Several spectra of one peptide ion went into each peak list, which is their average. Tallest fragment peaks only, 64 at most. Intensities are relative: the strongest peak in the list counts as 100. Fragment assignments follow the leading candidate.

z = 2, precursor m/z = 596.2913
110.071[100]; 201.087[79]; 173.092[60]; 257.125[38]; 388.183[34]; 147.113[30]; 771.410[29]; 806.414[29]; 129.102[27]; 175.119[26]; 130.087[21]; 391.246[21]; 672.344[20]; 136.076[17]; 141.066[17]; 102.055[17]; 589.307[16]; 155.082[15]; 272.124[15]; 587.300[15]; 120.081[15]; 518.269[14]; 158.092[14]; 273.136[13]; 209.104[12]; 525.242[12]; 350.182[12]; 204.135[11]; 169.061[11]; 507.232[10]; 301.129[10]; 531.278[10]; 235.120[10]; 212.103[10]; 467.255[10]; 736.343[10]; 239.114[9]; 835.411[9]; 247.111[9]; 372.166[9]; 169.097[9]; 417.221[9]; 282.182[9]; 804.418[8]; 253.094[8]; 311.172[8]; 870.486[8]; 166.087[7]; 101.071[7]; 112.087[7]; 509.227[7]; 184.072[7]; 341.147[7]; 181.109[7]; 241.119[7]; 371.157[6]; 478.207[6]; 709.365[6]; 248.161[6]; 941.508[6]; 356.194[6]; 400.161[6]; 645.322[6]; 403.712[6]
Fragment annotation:
388.183 → y(4)
525.242 → y(5)
709.365 → y(7)
806.414 → y(8)
403.712 → y(8)(2+)
201.087 → b(2)
272.124 → b(3)
371.157 → y(4)-NH3
507.232 → y(5)-H2O
173.092 → a(2)
282.182 → internal-PAL
101.071 → imm(Q)
102.055 → imm(E)
110.071 → imm(H)
Possible sequences:
#1 AEANPALHPGQS, 99%
PTMs: none
Formula: C50H78N16O18
Monoisotopic mass: 1190.5680 Da
Explained intensity: 38%
Bond coverage: 6 of 11
Organism: Escherichia coli
Order taken from the database: A1-E2, A6-L7, P9-S12

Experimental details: Sample origin: Escherichia coli. The data were collected using HCD fragmentation.